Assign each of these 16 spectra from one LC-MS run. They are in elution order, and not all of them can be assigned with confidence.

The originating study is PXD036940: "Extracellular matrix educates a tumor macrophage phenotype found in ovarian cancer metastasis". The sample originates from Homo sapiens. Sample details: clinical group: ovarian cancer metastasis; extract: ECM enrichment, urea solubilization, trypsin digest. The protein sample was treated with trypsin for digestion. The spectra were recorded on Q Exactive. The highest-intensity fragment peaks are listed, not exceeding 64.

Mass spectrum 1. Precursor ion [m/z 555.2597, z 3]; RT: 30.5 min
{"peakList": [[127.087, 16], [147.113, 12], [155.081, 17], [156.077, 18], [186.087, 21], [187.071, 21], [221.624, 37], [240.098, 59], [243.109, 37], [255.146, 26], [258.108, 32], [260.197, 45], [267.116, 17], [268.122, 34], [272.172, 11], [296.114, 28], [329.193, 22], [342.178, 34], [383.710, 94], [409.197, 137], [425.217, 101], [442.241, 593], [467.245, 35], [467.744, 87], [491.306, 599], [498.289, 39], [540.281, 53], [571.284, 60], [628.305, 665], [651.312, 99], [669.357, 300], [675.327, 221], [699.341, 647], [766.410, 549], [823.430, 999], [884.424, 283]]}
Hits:
- GAEGPP[Oxidation]GPTGQAGEP[Oxidation]GPR (prob. 65%)
- another sequence or form (prob. 35%)
Fragment matches: 628.305 = y6 | 699.341 = y7 | 442.241 = y4 | 884.424 = y9 | 675.327 = y14^2+ | 425.217 = y4-NH3 | 571.284 = y5 | 240.098 = b3-H2O | 221.624 = y4^2+ | 258.108 = b3 | 255.146 = y2-NH3 | 329.193 = y3 | 187.071 = int(EG) | 186.087 = int(GQ) | 155.081 = int(GP) | 127.087 = int(GP-CO) | 272.172 = y2

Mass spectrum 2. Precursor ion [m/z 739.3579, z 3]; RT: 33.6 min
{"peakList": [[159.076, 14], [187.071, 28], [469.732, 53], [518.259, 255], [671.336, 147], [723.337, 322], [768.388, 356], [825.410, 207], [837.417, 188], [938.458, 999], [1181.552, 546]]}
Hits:
- GETGPAGRP[Oxidation]GEVGPP[Oxidation]GPP[Oxidation]GPAGEK (prob. 35%)
- another sequence or form (prob. 65%)
Fragment matches: 938.458 = y10 | 1181.552 = b13 | 768.388 = y8 | 518.259 = y11^2+ | 825.410 = y9 | 671.336 = y7 | 469.732 = y10^2+ | 187.071 = b2 | 159.076 = a2

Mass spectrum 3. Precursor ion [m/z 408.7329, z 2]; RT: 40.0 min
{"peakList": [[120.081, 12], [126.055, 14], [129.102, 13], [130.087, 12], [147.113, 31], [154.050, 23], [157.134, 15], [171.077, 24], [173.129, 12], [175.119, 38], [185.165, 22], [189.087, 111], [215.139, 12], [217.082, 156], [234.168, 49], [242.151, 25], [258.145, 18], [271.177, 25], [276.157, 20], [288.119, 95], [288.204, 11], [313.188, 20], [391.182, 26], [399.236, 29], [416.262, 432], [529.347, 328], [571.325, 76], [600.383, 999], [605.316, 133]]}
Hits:
- SEAIGALR (prob. 99%)
Precursor error: +1.4 ppm; Source protein: EH domain-containing protein 2 (EHD2, Q9NZN4); Protein's organism: Homo sapiens
Fragment matches: 600.383 = y6 | 416.262 = y4 | 529.347 = y5 | 217.082 = b2 | 189.087 = a2 | 288.119 = b3 | 175.119 = y1 | 399.236 = y4-NH3 | 242.151 = int(AIG) | 271.177 = y2-NH3 | 313.188 = int(AIGA) | 288.204 = y2

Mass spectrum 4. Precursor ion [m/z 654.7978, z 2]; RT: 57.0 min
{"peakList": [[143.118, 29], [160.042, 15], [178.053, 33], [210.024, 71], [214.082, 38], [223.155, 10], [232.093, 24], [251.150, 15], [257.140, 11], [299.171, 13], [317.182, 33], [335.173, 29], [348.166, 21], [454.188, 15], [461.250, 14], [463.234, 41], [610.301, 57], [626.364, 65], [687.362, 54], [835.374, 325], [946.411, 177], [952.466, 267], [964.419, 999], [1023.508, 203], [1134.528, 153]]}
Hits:
- SSGIEN[Ammonia-loss]GAFQGMK (prob. 70%)
- another sequence or form (prob. 30%)
Fragment matches: 964.419 = y9 | 835.374 = y8 | 946.411 = y9-H2O | 1134.528 = y11 | 610.301 = y5 | 463.234 = y4 | 214.082 = b3-H2O | 335.173 = y3 | 232.093 = b3

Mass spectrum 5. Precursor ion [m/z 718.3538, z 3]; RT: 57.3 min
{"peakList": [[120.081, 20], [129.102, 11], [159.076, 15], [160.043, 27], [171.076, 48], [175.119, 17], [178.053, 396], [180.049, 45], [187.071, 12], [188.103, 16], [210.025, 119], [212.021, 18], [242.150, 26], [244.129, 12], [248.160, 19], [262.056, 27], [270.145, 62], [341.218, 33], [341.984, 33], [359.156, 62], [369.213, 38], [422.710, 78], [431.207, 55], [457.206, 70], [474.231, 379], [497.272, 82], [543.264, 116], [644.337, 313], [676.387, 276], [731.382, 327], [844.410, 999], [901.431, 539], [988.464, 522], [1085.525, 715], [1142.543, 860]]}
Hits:
- GEP[Oxidation]GVVGAVGTAGPSGP[Oxidation]SGLP[Oxidation]GER (prob. 30%)
- another sequence or form (prob. 70%)
Fragment matches: 844.410 = y8 | 1142.543 = y12 | 1085.525 = y11 | 901.431 = y9 | 988.464 = y10 | 474.231 = y4 | 644.337 = y6 | 543.264 = y11^2+ | 497.272 = int(P[Oxidation]GVVGA) | 422.710 = y8^2+ | 457.206 = y4-NH3 | 270.145 = int(P[Oxidation]GV) | 171.076 = int(P[Oxidation]G) | 369.213 = int(P[Oxidation]GVV) | 175.119 = y1 | 159.076 = a2 | 187.071 = b2

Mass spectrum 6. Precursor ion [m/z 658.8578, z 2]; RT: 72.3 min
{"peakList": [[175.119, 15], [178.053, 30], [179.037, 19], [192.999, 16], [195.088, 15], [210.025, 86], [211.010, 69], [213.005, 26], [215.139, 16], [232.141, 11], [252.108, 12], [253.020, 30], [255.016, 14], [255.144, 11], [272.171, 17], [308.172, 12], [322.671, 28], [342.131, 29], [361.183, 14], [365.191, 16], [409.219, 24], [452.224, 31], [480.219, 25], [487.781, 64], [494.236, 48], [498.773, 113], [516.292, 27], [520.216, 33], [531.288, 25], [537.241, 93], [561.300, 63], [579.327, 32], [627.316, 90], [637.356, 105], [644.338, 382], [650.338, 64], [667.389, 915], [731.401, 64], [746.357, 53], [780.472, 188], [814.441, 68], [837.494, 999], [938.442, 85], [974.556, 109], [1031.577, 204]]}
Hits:
- [Carbamyl]-LEGHGLPANLPR (prob. 85%)
- another sequence or form (prob. 15%)
Precursor error: +1.0 ppm; Source protein: EH domain-containing protein 2 (EHD2, Q9NZN4); Protein's organism: Homo sapiens
Fragment matches: 837.494 = y8 | 667.389 = y6 | 1031.577 = y10 | 780.472 = y7 | 974.556 = y9 | 537.241 = b5 | 487.781 = y9^2+ | 452.224 = a4 | 516.292 = y10^2+ | 480.219 = b4 | 272.171 = y2 | 365.191 = b7-H2O^2+ | 195.088 = int(GH) | 175.119 = y1 | 252.108 = int(GHG) | 308.172 = int(HGL) | 255.144 = y2-NH3

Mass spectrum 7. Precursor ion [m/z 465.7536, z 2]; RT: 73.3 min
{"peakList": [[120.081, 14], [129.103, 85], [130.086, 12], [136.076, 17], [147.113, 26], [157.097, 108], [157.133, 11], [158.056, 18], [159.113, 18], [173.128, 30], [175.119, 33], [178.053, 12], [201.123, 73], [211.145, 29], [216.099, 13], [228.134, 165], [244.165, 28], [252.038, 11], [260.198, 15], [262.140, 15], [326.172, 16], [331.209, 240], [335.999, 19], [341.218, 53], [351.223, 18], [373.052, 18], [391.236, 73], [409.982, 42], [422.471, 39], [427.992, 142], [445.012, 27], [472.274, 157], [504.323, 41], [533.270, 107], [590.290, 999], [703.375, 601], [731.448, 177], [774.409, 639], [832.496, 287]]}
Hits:
- [Carbamyl]-LALGSDGVR (prob. 85%)
- another sequence or form (prob. 15%)
Precursor error: -0.4 ppm; Source protein: Unconventional myosin-Ic (MYO1C, O00159); Protein's organism: Homo sapiens
Fragment matches: 590.290 = y6 | 774.409 = y8 | 703.375 = y7 | 331.209 = y3 | 228.134 = b2 | 157.097 = b1 | 533.270 = y5 | 129.103 = a1 | 341.218 = b3 | 175.119 = y1

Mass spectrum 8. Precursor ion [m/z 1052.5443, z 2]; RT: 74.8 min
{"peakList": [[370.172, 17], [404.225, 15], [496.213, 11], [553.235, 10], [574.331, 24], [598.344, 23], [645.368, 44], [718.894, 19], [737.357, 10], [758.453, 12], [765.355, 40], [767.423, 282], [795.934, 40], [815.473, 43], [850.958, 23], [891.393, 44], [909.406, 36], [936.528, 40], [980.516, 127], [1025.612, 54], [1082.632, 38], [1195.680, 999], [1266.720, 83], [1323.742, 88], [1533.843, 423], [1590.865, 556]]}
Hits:
- GSP[Oxidation]GAQGPP[Oxidation]GAP[Oxidation]GPLGIAGITGAR (prob. 75%)
- another sequence or form (prob. 25%)
Fragment matches: 1195.680 = y13 | 1590.865 = y18 | 1533.843 = y17 | 767.423 = y17^2+ | 980.516 = y22^2+ | 1323.742 = y15 | 1266.720 = y14 | 1025.612 = y11 | 891.393 = b11-H2O | 645.368 = y7 | 815.473 = y9 | 795.934 = y18^2+ | 1082.632 = y12 | 909.406 = b11 | 574.331 = y6 | 850.958 = y19-H2O^2+ | 598.344 = y13^2+ | 718.894 = y16^2+ | 370.172 = int(P[Oxidation]GAQ) | 404.225 = y4 | 758.453 = y8 | 496.213 = b6-H2O | 553.235 = b7-H2O

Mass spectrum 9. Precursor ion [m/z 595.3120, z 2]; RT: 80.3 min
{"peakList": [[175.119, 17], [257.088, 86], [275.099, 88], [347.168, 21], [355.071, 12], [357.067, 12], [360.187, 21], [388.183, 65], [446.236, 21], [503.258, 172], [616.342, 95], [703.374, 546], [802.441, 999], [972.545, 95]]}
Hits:
- [Carbamyl]-SSGIVSLGVGDR (prob. 85%)
- another sequence or form (prob. 15%)
Precursor error: -0.4 ppm; Source protein: Collagen alpha-3(VI) chain (COL6A3, P12111); Protein's organism: Homo sapiens
Fragment matches: 802.441 = y8 | 703.374 = y7 | 503.258 = y5 | 616.342 = y6 | 972.545 = y10 | 275.099 = b3 | 257.088 = b3-H2O | 388.183 = b4 | 360.187 = a4 | 347.168 = y3 | 446.236 = y4 | 175.119 = y1

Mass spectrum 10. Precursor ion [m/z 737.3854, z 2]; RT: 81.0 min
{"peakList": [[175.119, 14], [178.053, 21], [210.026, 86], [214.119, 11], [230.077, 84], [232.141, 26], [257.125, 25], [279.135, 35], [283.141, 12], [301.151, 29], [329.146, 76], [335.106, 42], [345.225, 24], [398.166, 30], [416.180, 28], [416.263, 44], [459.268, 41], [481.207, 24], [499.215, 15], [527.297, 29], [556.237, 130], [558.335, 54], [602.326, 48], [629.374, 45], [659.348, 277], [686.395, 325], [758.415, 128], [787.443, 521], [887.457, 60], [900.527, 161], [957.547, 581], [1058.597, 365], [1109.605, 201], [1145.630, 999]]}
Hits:
- [Carbamyl]-DAVSTGLTGAVNVAR (prob. 80%)
- another sequence or form (prob. 20%)
Fragment matches: 1145.630 = y12 | 957.547 = y10 | 787.443 = y8 | 1058.597 = y11 | 686.395 = y7 | 900.527 = y9 | 556.237 = b6-H2O | 230.077 = b2 | 329.146 = b3 | 558.335 = y5 | 629.374 = y6 | 459.268 = y4 | 398.166 = b4-H2O | 301.151 = a3 | 416.180 = b4 | 345.225 = y3 | 499.215 = b5-H2O | 175.119 = y1 | 214.119 = int(VN)

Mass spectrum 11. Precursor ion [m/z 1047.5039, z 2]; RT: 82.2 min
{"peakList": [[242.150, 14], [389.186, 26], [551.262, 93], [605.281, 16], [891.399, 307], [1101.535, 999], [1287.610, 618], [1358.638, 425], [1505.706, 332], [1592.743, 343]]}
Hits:
- IQM[Oxidation]LSFAGEPLPQN[Deamidated]SSMAR (prob. 75%)
- IQM[Oxidation]LSFAGEPLPQ[Deamidated]NSSMAR (prob. 25%)
The peaks do not settle the modification site.
Source protein: Amine oxidase [copper-containing] 3 (AOC3, Q16853); Protein's organism: Homo sapiens
Fragment matches for the first candidate: 1101.535 = y10 | 1287.610 = y12 | 1358.638 = y13 | 1592.743 = y15 | 1505.706 = y14 | 891.399 = y8 | 551.262 = y5 | 389.186 = b3 | 242.150 = b2

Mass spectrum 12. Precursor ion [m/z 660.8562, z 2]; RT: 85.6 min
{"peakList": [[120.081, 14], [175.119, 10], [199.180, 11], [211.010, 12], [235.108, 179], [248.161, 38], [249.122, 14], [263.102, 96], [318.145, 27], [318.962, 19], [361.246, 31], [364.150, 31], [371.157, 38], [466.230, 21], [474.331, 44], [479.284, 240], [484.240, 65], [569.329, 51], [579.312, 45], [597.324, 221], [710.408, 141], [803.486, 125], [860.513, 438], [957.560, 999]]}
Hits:
- DFTPGSELLITK (prob. 99%)
Precursor error: +0.4 ppm; Source protein: Unconventional myosin-Ic (MYO1C, O00159); Protein's organism: Homo sapiens
Fragment matches: 957.560 = y9 | 860.513 = y8 | 479.284 = y9^2+ | 597.324 = int(PGSELL) | 235.108 = a2 | 803.486 = y7 | 263.102 = b2 | 484.240 = int(PGSEL) | 474.331 = y4 | 371.157 = int(PGSE) | 248.161 = y2 | 364.150 = b3 | 361.246 = y3 | 249.122 = int(FT) | 120.081 = immonium F

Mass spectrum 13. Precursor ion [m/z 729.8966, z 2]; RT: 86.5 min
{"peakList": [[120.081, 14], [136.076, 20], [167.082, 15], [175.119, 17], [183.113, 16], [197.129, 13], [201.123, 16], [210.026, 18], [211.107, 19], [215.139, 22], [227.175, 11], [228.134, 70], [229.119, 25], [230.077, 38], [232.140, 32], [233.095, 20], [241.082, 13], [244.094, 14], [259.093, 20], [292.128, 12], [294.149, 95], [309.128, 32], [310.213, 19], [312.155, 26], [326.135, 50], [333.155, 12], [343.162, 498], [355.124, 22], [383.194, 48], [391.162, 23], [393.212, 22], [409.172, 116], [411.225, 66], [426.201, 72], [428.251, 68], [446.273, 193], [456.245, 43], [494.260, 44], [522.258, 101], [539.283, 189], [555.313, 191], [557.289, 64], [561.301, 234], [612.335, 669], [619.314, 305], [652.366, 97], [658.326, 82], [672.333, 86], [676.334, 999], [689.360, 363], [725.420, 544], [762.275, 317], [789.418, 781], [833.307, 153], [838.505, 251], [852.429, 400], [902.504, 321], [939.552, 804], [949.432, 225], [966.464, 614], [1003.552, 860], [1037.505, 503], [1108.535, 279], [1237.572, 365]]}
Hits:
- LNN[Deamidated]ITIIGPLDM[Oxidation]K (prob. 50%)
- LN[Deamidated]NITIIGPLDM[Oxidation]K (prob. 45%)
The peaks do not settle the modification site.
Source protein: Transmembrane protein 106B (TMEM106B, Q9NUM4); Protein's organism: Homo sapiens
Fragment matches for the first candidate: 676.334 = y6 | 1003.552 = y9 | 939.552 = y9-CH4SO | 789.418 = y7 | 612.335 = y6-CH4SO | 725.420 = y7-CH4SO | 343.162 = b3 | 902.504 = y8 | 619.314 = y5 | 838.505 = y8-CH4SO | 555.313 = y5-CH4SO | 539.283 = b5-H2O | 409.172 = y3 | 522.258 = y4 | 652.366 = b6-H2O | 294.149 = y2 | 658.326 = y6-H2O | 228.134 = b2 | 428.251 = a4 | 557.289 = b5 | 326.135 = b3-NH3 | 383.194 = int(GPLD) | 456.245 = b4 | 230.077 = int(NN[Deamidated]) | 229.119 = int(N[Deamidated]I) | 391.162 = y3-H2O | 215.139 = int(IT) | 211.107 = b2-NH3 | 201.123 = int(N[Deamidated]I-CO) | 197.129 = int(IT-H2O) | 227.175 = int(II)

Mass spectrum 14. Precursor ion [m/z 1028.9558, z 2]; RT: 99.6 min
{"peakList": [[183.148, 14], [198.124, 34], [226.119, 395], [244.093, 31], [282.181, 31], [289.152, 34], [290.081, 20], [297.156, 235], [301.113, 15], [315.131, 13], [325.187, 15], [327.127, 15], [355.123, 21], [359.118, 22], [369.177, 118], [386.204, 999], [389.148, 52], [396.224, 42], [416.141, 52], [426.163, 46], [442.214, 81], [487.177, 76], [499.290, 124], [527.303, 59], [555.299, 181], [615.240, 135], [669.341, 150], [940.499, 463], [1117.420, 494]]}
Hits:
- GDQDAGAC[Carbamidomethyl]EVNPLAC[Carbamidomethyl]LPQAA (prob. 90%)
Precursor error: -0.9 ppm; Source protein: Amine oxidase [copper-containing] 3 (AOC3, Q16853); Protein's organism: Homo sapiens
Fragment matches: 386.204 = y4 | 1117.420 = b11 | 940.499 = y9 | 226.119 = int(PQ) | 297.156 = int(PQA) | 555.299 = int(PLAC[Carbamidomethyl]L) | 615.240 = b7 | 499.290 = y5 | 369.177 = y4-NH3 | 442.214 = int(PLAC[Carbamidomethyl]) | 487.177 = b5 | 416.141 = b4 | 389.148 = int(C[Carbamidomethyl]EV) | 396.224 = int(NPLA) | 198.124 = int(PQ-CO) | 289.152 = y3 | 244.093 = int(DQ) | 282.181 = int(PLA) | 359.118 = int(DQD) | 290.081 = int(C[Carbamidomethyl]E) | 325.187 = int(NPL) | 301.113 = b3 | 315.131 = int(QDA)

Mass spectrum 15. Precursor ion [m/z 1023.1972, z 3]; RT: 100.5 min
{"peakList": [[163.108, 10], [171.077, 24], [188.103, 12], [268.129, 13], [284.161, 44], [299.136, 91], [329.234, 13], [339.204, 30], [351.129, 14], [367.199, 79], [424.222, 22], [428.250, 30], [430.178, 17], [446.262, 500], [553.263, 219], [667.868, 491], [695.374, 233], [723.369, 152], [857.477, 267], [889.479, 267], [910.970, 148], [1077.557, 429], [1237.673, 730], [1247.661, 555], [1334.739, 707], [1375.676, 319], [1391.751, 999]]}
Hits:
- GIP[Oxidation]GPVGEP[Oxidation]GLLGAP[Oxidation]GQMGPP[Oxidation]GPLGP[Oxidation]SGLP[Oxidation]GLK (prob. 40%)
- another sequence or form (prob. 60%)
Fragment matches: 1391.751 = y15 | 1237.673 = y13 | 1334.739 = y14 | 1247.661 = b14 | 667.868 = y14^2+ | 857.477 = y9 | 695.374 = a8 | 553.263 = int(P[Oxidation]GPVGE) | 723.369 = b8 | 910.970 = y19^2+ | 299.136 = int(P[Oxidation]GQ) | 367.199 = int(P[Oxidation]GPV) | 284.161 = b3 | 171.077 = int(P[Oxidation]G) | 424.222 = int(P[Oxidation]GPVG) | 430.178 = int(P[Oxidation]GQM) | 268.129 = int(P[Oxidation]GP)

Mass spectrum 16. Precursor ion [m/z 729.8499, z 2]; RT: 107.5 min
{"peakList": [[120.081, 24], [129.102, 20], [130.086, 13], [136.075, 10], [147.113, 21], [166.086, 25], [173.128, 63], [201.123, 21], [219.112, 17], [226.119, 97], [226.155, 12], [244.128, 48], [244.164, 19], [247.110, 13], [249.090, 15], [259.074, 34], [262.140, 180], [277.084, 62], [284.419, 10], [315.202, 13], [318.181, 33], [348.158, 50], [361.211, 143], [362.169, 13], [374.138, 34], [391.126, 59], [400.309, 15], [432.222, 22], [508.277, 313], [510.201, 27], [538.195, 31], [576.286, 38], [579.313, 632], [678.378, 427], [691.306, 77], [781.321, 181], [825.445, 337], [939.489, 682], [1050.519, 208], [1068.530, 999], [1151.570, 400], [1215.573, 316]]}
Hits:
- [Carbamyl]-TVM[Oxidation]ENFVAFVDK (prob. 80%)
- another sequence or form (prob. 20%)
Fragment matches: 1068.530 = y9 | 939.489 = y8 | 579.313 = y5 | 678.378 = y6 | 1151.570 = y10-CH4SO | 825.445 = y7 | 1215.573 = y10 | 508.277 = y4 | 1050.519 = y9-H2O | 781.321 = b6 | 262.140 = y2 | 361.211 = y3 | 226.119 = b2-H2O | 277.084 = int(M[Oxidation]E) | 391.126 = int(M[Oxidation]EN) | 244.128 = b2 | 259.074 = int(M[Oxidation]E-H2O) | 318.181 = int(FVA) | 538.195 = int(M[Oxidation]ENF) | 120.081 = immonium F | 432.222 = int(NFVA) | 147.113 = y1 | 129.102 = y1-H2O | 219.112 = int(AF) | 249.090 = int(M[Oxidation]E-CO) | 130.086 = y1-NH3 | 247.110 = int(VM[Oxidation]) | 362.169 = int(FVD)